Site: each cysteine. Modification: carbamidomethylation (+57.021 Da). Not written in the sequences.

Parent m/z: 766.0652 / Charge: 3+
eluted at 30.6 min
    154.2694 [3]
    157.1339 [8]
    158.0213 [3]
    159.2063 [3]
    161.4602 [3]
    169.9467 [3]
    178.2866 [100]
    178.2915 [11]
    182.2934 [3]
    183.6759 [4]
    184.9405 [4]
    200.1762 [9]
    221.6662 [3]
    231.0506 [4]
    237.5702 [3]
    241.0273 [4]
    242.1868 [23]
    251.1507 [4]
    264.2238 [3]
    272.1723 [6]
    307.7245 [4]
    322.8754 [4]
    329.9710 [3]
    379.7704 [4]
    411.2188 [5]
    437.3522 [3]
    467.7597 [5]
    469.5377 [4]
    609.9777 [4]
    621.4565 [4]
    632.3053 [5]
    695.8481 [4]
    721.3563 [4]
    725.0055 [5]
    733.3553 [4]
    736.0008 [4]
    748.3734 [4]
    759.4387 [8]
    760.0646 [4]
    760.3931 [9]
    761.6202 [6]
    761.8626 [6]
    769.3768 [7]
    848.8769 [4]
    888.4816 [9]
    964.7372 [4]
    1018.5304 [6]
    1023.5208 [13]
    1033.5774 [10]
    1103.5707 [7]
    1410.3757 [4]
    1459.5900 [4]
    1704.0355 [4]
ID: LHAVRDELVCSQENGTVQIK - very likely, 90%
PTMs: only the fixed ones | Bond coverage: 7 of 19 | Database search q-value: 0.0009 | Organism: Escherichia coli | Measured neutral mass: 2295.174 Da | Termini: one end was not made by the enzyme | Stretches of unproven order: L1-H2, A3-E7, S11-Q12, N14-K20
Matched peaks:
y2-H2O 242.1868
b2 251.1507
b7^2 411.2188
b8^2 467.7597
y11^2 632.3053
b12-H2O^2 695.8481
y7 759.4387
precursor-H2O^3 760.0646
precursor-NH3^3 760.3931
b13^2 769.3768
y8 888.4816
y18^2 1023.5208
b9 1033.5774
y10 1103.5707

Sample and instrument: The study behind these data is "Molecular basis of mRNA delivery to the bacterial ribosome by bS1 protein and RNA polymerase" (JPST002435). Organism: Escherichia coli. Sample details: fraction: peptide SEC fraction 8. The peptides result from digestion with trypsin. The peptide ions were fragmented by HCD; the mass spectrometer was Orbitrap Fusion Lumos.